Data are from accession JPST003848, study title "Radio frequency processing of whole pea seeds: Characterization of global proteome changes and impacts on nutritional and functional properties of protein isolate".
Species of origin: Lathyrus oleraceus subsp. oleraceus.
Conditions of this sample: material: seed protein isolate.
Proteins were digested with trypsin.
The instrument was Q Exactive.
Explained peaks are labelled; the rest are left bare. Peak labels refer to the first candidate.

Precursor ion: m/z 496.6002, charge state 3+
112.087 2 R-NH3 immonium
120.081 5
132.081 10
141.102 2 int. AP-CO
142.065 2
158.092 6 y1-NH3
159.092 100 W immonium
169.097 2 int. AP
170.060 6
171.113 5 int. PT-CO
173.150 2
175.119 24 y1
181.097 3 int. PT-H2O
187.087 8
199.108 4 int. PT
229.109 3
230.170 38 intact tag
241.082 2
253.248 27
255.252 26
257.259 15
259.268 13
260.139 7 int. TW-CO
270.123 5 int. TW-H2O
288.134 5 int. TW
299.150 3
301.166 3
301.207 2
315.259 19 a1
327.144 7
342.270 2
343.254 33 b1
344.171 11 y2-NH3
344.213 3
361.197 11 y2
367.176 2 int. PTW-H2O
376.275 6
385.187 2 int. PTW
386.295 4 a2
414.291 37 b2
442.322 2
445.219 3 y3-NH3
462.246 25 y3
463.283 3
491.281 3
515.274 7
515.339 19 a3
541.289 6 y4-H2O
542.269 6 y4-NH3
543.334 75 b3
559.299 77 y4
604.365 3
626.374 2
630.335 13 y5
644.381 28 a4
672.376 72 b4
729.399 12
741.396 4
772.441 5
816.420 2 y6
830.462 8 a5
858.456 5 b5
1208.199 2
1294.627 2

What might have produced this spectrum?
#1 [+229.1629]-IAEEWAPTWR: 99%

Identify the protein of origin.
N-acyl-aliphatic-L-amino acid amidohydrolase (KIW84_055984, A0A9D4WX02, Pisum sativum), residues 220 to 229 (other genes whose proteins hold it: 2).